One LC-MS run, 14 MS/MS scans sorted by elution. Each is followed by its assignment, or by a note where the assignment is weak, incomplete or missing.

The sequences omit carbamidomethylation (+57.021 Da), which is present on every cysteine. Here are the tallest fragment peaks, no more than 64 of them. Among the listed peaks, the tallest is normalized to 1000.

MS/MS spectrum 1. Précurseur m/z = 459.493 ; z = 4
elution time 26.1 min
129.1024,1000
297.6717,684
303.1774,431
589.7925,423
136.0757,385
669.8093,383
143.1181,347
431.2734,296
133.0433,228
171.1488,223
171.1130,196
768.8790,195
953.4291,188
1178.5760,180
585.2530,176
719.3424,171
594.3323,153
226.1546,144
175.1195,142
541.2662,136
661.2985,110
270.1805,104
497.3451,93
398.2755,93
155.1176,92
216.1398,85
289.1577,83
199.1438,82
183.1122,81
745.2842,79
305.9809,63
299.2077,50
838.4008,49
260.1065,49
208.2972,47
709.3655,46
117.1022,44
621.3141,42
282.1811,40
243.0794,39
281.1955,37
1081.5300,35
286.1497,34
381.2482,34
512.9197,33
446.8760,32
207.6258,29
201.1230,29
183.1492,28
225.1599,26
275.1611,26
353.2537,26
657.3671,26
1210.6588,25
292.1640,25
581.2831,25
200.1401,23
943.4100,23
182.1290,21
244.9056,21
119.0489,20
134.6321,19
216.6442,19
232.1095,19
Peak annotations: -
Leading candidate: none found

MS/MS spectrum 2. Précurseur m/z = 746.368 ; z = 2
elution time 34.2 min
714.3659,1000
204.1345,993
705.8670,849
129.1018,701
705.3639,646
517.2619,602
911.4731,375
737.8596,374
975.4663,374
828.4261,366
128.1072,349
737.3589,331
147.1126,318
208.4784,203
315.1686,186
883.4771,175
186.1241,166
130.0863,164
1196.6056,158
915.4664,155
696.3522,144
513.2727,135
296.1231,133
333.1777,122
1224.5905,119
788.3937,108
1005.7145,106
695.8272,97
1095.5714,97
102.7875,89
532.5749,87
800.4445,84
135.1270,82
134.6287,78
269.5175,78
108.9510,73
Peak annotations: 147.1126: y1 | 204.1345: y2 | 333.1777: y3 | 517.2619: y5 | 513.2727: b4 | 828.4261: b7 | 975.4663: b8 | 129.1018: y1-H2O | 130.0863: y1-NH3 | 186.1241: y2-H2O | 315.1686: y3-H2O | 911.4731: b8-CH4SO | 128.1072: a1 | 800.4445: a7 | 714.3659: precursor-CH4SO(2+) | 737.3589: precursor-H2O(2+) | 737.8596: precursor-NH3(2+)
Leading candidate: (+42.01)-LSNRPAFM(+15.99)PSEGK (0.65) or (+42.01)-ISNRPAFM(+15.99)PSEGK (0.20)

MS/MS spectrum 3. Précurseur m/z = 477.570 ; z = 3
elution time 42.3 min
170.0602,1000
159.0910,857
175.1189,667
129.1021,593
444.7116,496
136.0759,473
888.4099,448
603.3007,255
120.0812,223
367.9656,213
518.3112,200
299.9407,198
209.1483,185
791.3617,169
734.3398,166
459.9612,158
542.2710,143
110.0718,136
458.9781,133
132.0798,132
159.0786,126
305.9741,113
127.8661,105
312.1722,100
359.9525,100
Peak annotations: 175.1189: y1 | 603.3007: y4 | 734.3398: y5 | 791.3617: y6 | 888.4099: y7 | 444.7116: y7(2+) | 542.2710: b4 | 110.0718: immonium H | 136.0759: immonium Y | 159.0910: immonium W
Leading candidate: WQLNPGMYQHR selected as M+1 (0.98)
Bond coverage: 5 of 10
Protein's organism: Homo sapiens

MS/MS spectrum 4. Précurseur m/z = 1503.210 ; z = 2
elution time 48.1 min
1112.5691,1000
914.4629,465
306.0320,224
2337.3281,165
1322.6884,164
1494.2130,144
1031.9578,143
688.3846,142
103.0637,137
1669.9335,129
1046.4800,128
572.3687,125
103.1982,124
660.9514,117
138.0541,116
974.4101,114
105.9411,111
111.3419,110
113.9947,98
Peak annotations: 688.3846: y6 | 914.4629: y8 | 1112.5691: y10 | 1322.6884: y12 | 1494.2130: precursor-NH3(2+)
Leading candidate: QVPGAAGDSSEANGPCPSPIPTPEQGLSQR selected as M+1 (0.40) or QVPGAAGDSSEAN(+0.98)GPCPSPIPTPEQGLSQR (0.20)

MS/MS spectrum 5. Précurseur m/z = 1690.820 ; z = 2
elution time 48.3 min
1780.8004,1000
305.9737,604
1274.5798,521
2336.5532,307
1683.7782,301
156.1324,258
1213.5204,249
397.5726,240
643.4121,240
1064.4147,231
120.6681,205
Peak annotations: 1274.5798: y11 | 1683.7782: y15 | 1780.8004: y16
Leading candidate: APVSSTESVIQSNTPTPPPSQPLNETAEEESR selected as M+1 (0.50) or APVSSTESVIQSN(+0.98)TPTPPPSQPLNETAEEESR (0.05)

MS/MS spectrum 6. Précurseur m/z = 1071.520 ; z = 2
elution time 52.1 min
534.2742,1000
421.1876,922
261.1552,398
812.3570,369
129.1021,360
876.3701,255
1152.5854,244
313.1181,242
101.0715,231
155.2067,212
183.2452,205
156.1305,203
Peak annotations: 261.1552: y2 | 421.1876: y3 | 534.2742: y4 | 812.3570: y6 | 1152.5854: y9 | 876.3701: b8 | 129.1021: y1-H2O | 313.1181: b3-H2O | 101.0715: immonium Q
Leading candidate: DSQSSDKQILNIYDLCNK selected as M+1 (0.90)
Bond coverage: 6 of 17
Protein's organism: Homo sapiens

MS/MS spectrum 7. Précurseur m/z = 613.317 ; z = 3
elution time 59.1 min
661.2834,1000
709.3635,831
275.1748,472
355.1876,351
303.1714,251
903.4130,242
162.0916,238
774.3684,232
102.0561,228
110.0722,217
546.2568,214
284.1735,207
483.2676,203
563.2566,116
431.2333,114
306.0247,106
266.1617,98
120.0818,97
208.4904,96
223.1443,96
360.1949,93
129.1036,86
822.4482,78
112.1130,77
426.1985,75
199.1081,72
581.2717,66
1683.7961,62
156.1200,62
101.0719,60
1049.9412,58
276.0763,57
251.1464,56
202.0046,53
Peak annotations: 284.1735: y2 | 483.2676: y4 | 709.3635: y6 | 355.1876: y6(2+) | 822.4482: y7 | 303.1714: b2 | 360.1949: b3 | 431.2333: b4 | 546.2568: b5 | 661.2834: b6 | 774.3684: b7 | 903.4130: b8 | 129.1036: y1-H2O | 266.1617: y2-H2O | 112.1130: a1 | 275.1748: a2 | 426.1985: internal-PEAQ | 563.2566: internal-PEAQH | 101.0719: immonium Q | 102.0561: immonium E | 110.0722: immonium H
Leading candidate: (+26.02)-IYGADDIELLPEAQHK (0.90)
Bond coverage: 11 of 15
Protein's organism: Homo sapiens

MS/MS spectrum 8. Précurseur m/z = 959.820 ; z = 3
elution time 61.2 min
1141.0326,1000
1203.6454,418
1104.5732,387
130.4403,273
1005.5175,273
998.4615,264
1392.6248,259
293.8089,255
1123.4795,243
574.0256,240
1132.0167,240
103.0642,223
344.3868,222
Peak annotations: 1005.5175: y9 | 1104.5732: y10 | 1203.6454: y11 | 998.4615: y18(2+) | 1141.0326: y21(2+) | 1132.0167: y21-H2O(2+)
Leading candidate: ILQQLGLDSTCEDSIVVKEVCGAVSR selected as M+1 (0.55)

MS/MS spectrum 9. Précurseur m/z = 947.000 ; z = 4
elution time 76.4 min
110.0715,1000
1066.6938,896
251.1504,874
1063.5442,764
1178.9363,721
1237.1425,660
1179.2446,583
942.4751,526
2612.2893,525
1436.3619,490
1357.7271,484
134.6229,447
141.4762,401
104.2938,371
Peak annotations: 1063.5442: y19(2+) | 1237.1425: y22(2+) | 1357.7271: y24(2+) | 251.1504: b2 | 942.4751: precursor-NH3(4+) | 110.0715: immonium H
Leading candidate: HLSTGTMTGLAIQYALNIAFSEAEGARPLRENVPR selected as M+1 (0.60)

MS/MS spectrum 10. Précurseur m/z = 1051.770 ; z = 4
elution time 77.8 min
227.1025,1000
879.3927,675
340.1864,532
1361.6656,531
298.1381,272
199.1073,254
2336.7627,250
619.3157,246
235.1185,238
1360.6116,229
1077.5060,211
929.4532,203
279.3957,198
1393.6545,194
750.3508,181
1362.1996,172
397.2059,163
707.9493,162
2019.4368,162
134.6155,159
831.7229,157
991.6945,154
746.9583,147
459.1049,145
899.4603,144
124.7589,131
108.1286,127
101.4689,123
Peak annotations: 1360.6116: y11 | 235.1185: b2 | 619.3157: b6 | 750.3508: b7 | 879.3927: b8 | 1077.5060: b10 | 2019.4368: b36-NH3(2+) | 298.1381: internal-PAE | 340.1864: internal-PEL | 397.2059: internal-PAEV
Leading candidate: HPAELAMEPTPELPAEVLM(+15.99)VEVENVVHEDFQVTEEVK selected as M+3 (0.25) or HPAELAMEPTPELPAEVLM(+15.99)VEVEN(+0.98)VVHEDFQVTEEVK selected as M+2 (0.20)

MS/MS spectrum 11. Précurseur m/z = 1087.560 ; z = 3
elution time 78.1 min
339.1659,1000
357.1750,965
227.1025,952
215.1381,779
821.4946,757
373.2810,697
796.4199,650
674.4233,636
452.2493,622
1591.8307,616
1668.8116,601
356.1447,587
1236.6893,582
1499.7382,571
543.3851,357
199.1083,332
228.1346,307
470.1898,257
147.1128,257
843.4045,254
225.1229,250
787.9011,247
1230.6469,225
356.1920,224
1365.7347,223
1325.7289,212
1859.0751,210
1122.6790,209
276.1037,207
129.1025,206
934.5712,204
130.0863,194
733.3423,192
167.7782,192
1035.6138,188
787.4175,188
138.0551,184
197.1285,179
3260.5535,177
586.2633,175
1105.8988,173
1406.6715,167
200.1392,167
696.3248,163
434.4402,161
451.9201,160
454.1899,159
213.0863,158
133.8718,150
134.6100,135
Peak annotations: 147.1128: y1 | 373.2810: y3 | 543.3851: y5 | 674.4233: y6 | 821.4946: y7 | 934.5712: y8 | 1035.6138: y9 | 1122.6790: y10 | 1236.6893: y11 | 1365.7347: y12 | 1591.8307: y14 | 796.4199: y14(2+) | 357.1750: b3 | 1668.8116: b14 | 129.1025: y1-H2O | 130.0863: y1-NH3 | 787.4175: y14-H2O(2+) | 787.9011: y14-NH3(2+) | 225.1229: b2-H2O | 339.1659: b3-H2O | 452.2493: b4-H2O | 696.3248: b6-NH3 | 215.1381: a2 | 199.1083: internal-PE-CO | 200.1392: internal-IN-CO | 213.0863: internal-DP | 227.1025: internal-PE | 228.1346: internal-IN | 356.1447: internal-PEE | 356.1920: internal-NLQ
Leading candidate: EINLQDIKEDLELDPEENSTLFMGILIK selected as M+1 (0.85)
Bond coverage: 12 of 27
Protein's organism: Homo sapiens

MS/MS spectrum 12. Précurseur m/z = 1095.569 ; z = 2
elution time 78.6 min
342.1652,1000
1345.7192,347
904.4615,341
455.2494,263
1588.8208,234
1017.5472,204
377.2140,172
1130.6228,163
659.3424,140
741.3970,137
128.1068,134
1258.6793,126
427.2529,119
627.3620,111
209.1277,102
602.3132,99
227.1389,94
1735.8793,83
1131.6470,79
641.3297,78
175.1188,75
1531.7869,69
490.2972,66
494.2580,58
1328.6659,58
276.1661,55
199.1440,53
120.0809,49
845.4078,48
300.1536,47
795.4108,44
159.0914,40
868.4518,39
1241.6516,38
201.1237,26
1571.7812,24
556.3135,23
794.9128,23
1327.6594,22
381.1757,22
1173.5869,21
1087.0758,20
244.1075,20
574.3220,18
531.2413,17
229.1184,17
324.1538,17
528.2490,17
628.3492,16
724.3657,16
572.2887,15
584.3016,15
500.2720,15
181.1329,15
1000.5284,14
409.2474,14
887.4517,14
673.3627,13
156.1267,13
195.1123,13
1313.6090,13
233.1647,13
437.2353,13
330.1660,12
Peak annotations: 175.1188: y1 | 276.1661: y2 | 377.2140: y3 | 490.2972: y4 | 627.3620: y5 | 741.3970: y6 | 904.4615: y7 | 1017.5472: y8 | 1130.6228: y9 | 1258.6793: y10 | 1345.7192: y11 | 673.3627: y11(2+) | 1531.7869: y12 | 1588.8208: y13 | 794.9128: y13(2+) | 1735.8793: y14 | 868.4518: y14(2+) | 227.1389: b2 | 342.1652: b3 | 455.2494: b4 | 602.3132: b5 | 659.3424: b6 | 845.4078: b7 | 1173.5869: b10 | 724.3657: y6-NH3 | 1000.5284: y8-NH3 | 1241.6516: y10-NH3 | 1571.7812: y13-NH3 | 209.1277: b2-H2O | 324.1538: b3-H2O | 437.2353: b4-H2O | 584.3016: b5-H2O | 641.3297: b6-H2O | 128.1068: a1 | 199.1440: a2 | 427.2529: a4 | 574.3220: a5 | 201.1237: internal-DL-CO | 229.1184: internal-DL | 244.1075: internal-GW | 300.1536: internal-ADL | 120.0809: immonium F | 159.0914: immonium W
Leading candidate: (+42.01)-LADLFGWSQLIYNHITTR (0.85)
Bond coverage: 16 of 17
Protein's organism: Homo sapiens

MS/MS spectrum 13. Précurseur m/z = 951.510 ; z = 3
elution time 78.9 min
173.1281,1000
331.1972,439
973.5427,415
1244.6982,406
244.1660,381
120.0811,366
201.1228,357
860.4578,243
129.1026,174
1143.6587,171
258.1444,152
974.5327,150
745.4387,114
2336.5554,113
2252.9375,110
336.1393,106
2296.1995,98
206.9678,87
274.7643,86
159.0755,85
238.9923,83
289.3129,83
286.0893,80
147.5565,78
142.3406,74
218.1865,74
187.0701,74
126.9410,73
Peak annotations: 244.1660: y2 | 331.1972: y3 | 745.4387: y7 | 860.4578: y8 | 973.5427: y9 | 1143.6587: y11 | 1244.6982: y12 | 201.1228: b2 | 258.1444: b3 | 129.1026: y1-H2O | 173.1281: a2 | 159.0755: internal-TG | 187.0701: internal-GE | 120.0811: immonium F
Leading candidate: SLGEENFEVVKQFVTGIIDSLTISPK selected as M+2 (0.70) or SLGEEN(+0.98)FEVVKQFVTGIIDSLTISPK selected as M+1 (0.15)
Protein's organism: Homo sapiens

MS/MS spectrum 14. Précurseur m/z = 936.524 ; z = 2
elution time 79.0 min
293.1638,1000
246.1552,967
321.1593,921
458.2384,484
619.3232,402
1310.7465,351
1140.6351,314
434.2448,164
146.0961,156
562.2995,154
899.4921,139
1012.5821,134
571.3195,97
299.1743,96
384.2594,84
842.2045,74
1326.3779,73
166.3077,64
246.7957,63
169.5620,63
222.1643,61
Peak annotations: 246.1552: y2 | 458.2384: y4 | 571.3195: y5 | 899.4921: y8 | 1012.5821: y9 | 1140.6351: y10 | 1310.7465: y12 | 321.1593: b2 | 434.2448: b3 | 562.2995: b4 | 619.3232: b5 | 146.0961: a1 | 293.1638: a2
Leading candidate: (+26.02)-FFLQGIQLNTILPDAR (0.90)
Bond coverage: 10 of 15
Protein's organism: Homo sapiens

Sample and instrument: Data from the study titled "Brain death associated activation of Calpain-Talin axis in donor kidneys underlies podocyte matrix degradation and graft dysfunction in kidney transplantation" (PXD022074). Sampled organism(s): Homo sapiens. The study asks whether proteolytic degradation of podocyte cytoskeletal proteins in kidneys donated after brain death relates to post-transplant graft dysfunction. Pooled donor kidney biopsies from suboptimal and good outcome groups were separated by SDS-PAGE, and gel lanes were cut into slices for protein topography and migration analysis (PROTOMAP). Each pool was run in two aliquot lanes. Sample details: run type: fraction series; material: kidney cortex biopsy, pooled; fraction: gel slice 07. Protease used: trypsin. Analysis was carried out on Q Exactive HF.